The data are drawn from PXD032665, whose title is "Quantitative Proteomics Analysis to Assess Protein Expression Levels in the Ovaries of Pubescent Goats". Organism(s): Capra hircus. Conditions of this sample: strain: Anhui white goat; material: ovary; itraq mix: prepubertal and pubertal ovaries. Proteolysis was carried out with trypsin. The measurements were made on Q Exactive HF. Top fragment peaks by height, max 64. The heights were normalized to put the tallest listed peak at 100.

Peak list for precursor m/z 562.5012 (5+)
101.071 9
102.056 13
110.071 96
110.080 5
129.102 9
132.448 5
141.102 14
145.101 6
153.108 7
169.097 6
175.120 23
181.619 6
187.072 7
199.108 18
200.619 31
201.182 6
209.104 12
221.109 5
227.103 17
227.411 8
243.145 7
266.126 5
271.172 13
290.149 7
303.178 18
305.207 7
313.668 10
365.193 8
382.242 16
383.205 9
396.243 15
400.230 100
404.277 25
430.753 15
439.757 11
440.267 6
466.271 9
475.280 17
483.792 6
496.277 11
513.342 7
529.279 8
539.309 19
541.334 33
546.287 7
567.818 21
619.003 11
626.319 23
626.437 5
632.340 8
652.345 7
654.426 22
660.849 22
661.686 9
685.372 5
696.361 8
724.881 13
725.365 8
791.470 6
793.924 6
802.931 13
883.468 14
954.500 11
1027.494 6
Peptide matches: {"(itraq8)-VHIHSAQGEGAGVGIHAGVTPEPAGR": 0.99}
Elemental formula: C114[13C]7H194N39[15N]O37
Monoisotopic mass: 2807.4734 Da
Explained intensity: 85%
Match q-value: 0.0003
Measured neutral mass: 2807.470 Da
Order taken from the database: V13-G14, V19-T20, A24-G25
Ion assignments: 175.120 [y1], 303.178 [y3], 400.230 [y4], 200.619 [y4^2], 529.279 [y5], 626.319 [y6], 313.668 [y6^2], 883.468 [y9], 954.500 [y10], 546.287 [y11^2], 404.277 [b1], 541.334 [b2], 271.172 [b2^2], 654.426 [b3], 791.470 [b4], 396.243 [b4^2], 439.757 [b5^2], 475.280 [b6^2], 539.309 [b7^2], 567.818 [b8^2], 632.340 [b9^2], 660.849 [b10^2], 696.361 [b11^2], 724.881 [b12^2], 802.931 [b14^2], 619.003 [b16^3], 661.686 [b18^3], 383.205 [y4-17], 430.753 [b5-18^2], 466.271 [b6-18^2], 652.345 [b10-17^2], 793.924 [b14-18^2], 513.342 [a2], 626.437 [a3], 141.102 [int. PA-28], 169.097 [int. PA], 187.072 [int. GE], 199.108 [int. TP], 209.104 [int. HA], 227.103 [int. PE], 266.126 [int. HAG], 365.193 [int. HAGV], 101.071 [Imm-Q], 102.056 [Imm-E], 110.071 [Imm-H]